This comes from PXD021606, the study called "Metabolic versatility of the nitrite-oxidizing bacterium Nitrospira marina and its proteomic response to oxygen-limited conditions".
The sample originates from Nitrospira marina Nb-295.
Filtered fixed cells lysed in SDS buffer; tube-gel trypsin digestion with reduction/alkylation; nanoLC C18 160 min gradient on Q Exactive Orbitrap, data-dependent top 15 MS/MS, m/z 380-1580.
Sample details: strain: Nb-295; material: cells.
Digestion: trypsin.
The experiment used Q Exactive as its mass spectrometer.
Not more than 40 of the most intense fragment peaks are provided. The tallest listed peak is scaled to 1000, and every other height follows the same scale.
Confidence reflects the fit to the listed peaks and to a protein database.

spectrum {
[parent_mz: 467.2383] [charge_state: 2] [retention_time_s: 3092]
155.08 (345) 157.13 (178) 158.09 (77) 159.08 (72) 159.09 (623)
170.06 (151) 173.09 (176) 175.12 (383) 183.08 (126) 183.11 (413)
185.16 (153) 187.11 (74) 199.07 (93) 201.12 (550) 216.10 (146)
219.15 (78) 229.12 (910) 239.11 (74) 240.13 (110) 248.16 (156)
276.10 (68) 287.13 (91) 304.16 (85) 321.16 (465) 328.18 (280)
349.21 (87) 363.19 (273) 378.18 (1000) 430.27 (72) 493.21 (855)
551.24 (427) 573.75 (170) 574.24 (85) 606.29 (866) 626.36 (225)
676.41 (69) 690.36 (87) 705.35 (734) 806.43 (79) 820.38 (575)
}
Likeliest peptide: LDVLDGC[Propionamide]K
Posterior probability: 0.75
Matched peaks: 378.18 y3 | 229.12 b2 | 606.29 y5 | 493.21 y4 | 705.35 y6 | 820.38 y7 | 201.12 a2 | 321.16 y2 | 328.18 b3